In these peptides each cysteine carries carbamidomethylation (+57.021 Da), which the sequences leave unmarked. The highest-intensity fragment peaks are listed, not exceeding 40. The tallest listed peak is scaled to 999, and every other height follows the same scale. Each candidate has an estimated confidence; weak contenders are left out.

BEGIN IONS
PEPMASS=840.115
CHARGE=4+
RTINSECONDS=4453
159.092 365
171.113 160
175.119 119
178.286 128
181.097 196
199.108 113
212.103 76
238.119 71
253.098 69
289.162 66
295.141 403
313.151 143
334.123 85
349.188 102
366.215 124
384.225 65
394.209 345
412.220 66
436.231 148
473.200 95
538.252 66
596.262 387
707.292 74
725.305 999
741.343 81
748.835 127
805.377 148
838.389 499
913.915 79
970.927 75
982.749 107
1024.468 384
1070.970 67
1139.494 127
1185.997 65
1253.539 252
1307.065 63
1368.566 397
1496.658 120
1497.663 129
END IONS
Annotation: 175.119 y1 +R, 289.162 y2 +N, 436.231 y3 +F, 596.262 y4 +C, 725.305 y5 +E, 838.389 y6 +I, 1024.468 y7 +W, 1139.494 y8 +D, 1253.539 y9 +N, 1368.566 y10 +D, 1496.658 y11 +K, 748.835 y11(2+), 805.377 y12(2+) +I, 970.927 y15(2+) +DTD, 1070.970 y17(2+) +AE, 1185.997 y19(2+) +DD, 1307.065 y21(2+) +NK, 982.749 y23(3+) +WM[Oxidation], 212.103 b3 +GGP, 313.151 b4 +T, 412.220 b5 +V, 707.292 y5-18, 295.141 b4-18, 394.209 b5-18, 384.225 a5, 171.113 internal PT-28, 181.097 internal PT-18, 199.108 internal PT, 334.123 internal WM[Oxidation], 473.200 internal NKDD, 159.092 imm W, 1497.663 y11 isotope
Peptide call: GGPTVWM[Oxidation]NKDDAEDTDIKDNDWIECFNR, fairly high
PTMs: oxidation on M7
Molecular formula: C142H209N39O52S2
Monoisotopic mass: 3356.4350 Da
Intensity explained: 90%
Cleavages seen: 19 of 27
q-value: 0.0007

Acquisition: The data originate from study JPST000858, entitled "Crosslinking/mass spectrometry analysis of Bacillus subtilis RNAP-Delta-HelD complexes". The sample: organism: Bacillus subtilis; material: purified RNA polymerase complex; genotype: RNAP from helD and rpoE (delta) deletion strain; treatment: delta added; extract: unfractionated digest (10%). Protein digestion was performed with trypsin. Measurements were performed with Orbitrap Fusion Lumos as the instrument.